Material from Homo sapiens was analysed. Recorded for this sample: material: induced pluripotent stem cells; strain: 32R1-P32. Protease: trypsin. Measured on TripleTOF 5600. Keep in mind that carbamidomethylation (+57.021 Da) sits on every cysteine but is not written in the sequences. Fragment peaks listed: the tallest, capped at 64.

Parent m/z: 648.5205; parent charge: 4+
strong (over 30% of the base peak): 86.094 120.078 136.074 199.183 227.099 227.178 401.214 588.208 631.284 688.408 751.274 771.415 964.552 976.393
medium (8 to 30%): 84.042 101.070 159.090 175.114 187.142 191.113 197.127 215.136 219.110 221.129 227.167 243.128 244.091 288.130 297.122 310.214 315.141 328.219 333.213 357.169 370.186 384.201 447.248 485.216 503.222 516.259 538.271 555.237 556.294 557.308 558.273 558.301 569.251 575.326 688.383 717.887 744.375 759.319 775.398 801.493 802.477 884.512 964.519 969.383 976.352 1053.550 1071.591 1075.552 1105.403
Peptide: FAPEMDDYVGTFLEGCQDDPER [0.90]
Mods: only the fixed ones; Calculated mass: 2590.0628 Da; Matched intensity: 25%; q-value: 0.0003; Taxon: Homo sapiens; Measured neutral mass: 2590.053 Da
Fragment annotation: y3 +PER = 401.214, y6 +QDD = 759.319, y8 +GC = 976.393, y9 +E = 1105.403, b2 +FA = 219.110, b8 = 969.383, a2 = 191.113, Imm-L/I = 86.094, Imm-Q = 101.070, Imm-F = 120.078, Imm-Y = 136.074